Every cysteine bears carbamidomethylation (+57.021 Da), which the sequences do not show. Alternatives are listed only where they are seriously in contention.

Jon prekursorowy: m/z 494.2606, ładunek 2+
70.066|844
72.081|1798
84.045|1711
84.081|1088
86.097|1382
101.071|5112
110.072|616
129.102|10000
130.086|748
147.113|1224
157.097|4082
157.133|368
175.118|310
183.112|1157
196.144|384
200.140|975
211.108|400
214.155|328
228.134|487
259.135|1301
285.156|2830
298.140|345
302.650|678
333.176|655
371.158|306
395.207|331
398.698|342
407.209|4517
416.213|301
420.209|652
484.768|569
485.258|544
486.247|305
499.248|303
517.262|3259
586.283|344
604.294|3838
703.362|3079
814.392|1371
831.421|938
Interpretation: GVQVSPSGEK
Match probability: 99%
Mods: none; Monoisotopic mass: 986.5033 Da; Precursor mass error: +3.4 ppm; Explained intensity: 89%; Backbone bonds with an ion: 7 of 9; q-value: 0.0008; Protein's organism: Mus musculus; Precursor neutral mass: 986.507 Da; Stretches of unproven order: G1-V2, G8-E9
Fragment ions: 129.102 = a2, 101.071 = imm Q, 407.209 = y8-H2O++, 157.097 = b2, 604.294 = y6, 517.262 = y5, 703.362 = y7, 285.156 = b3, 72.081 = imm V, 84.045 = imm E-H2O, 814.392 = y8-NH3, 259.135 = y5++, 147.113 = y1, 84.081 = imm K-NH3, 200.140 = int(VQ-CO), 831.421 = y8, 70.066 = imm P, 130.086 = y1-NH3, 302.650 = y6++, 333.176 = y3, 420.209 = y4, 485.258 = precursor-H2O++, 228.134 = int(VQ), 586.283 = y6-H2O, 371.158 = int(PSGE), 499.248 = y5-H2O, 416.213 = y8++

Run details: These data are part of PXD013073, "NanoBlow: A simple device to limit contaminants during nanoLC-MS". The sample was taken from Mus musculus. Conditions of this sample: material: brain tryptic digest; dose: 500 ng peptide injected. Digested with trypsin. Peptides were fragmented with HCD and the spectra were recorded on Q Exactive.